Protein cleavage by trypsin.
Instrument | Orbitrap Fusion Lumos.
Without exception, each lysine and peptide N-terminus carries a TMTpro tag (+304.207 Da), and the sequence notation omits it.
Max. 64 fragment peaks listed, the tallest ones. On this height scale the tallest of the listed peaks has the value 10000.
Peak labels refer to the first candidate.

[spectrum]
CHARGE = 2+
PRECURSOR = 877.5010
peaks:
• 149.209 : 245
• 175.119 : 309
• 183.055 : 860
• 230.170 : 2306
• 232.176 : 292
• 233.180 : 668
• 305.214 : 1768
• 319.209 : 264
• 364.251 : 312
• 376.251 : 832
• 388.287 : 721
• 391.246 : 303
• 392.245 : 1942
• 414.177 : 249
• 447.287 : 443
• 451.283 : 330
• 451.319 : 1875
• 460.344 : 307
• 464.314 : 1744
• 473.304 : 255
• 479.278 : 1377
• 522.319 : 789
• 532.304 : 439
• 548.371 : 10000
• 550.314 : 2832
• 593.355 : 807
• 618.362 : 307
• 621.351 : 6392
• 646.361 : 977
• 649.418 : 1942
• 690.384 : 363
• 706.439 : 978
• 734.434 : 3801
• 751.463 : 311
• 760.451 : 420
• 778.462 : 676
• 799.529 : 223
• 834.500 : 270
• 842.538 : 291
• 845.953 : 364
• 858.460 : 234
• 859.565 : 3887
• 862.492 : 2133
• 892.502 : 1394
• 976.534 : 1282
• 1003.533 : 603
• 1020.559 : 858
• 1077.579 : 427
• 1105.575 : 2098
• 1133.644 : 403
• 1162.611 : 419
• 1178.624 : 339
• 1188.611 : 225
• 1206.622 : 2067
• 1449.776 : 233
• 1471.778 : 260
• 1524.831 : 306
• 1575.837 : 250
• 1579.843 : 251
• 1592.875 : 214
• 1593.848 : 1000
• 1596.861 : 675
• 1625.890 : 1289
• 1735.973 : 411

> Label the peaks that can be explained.
- y1 +K, 451.319
- y2 +P, 548.371
- y3 +T, 649.418
- y4 +E, 778.462
- y5 +N, 892.502
- y6 +Q, 1020.559
- y7 +I, 1133.644
- b1 +S, 392.245
- b2 +S, 479.278
- b3 +A, 550.314
- b4 +A, 621.351
- b5 +I, 734.434
- b6 +Q, 862.492
- b7 +N, 976.534
- b8 +E, 1105.575
- b9 +T, 1206.622
- y4-H2O, 760.451
- y6-NH3, 1003.533
- b3-H2O, 532.304
- b9-H2O, 1188.611
- a1, 364.251
- a2, 451.283
- a3, 522.319
- a4, 593.355
- a5, 706.439
- a6, 834.500
- a8, 1077.579
- a9, 1178.624
- tag ion, 305.214

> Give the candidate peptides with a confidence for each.
SSAAIQNETPK
Reliability: confident
Runners-up: none close

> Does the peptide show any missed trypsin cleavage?
None.

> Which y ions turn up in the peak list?
y1, y2, y3, y4, y5, y6 and y7.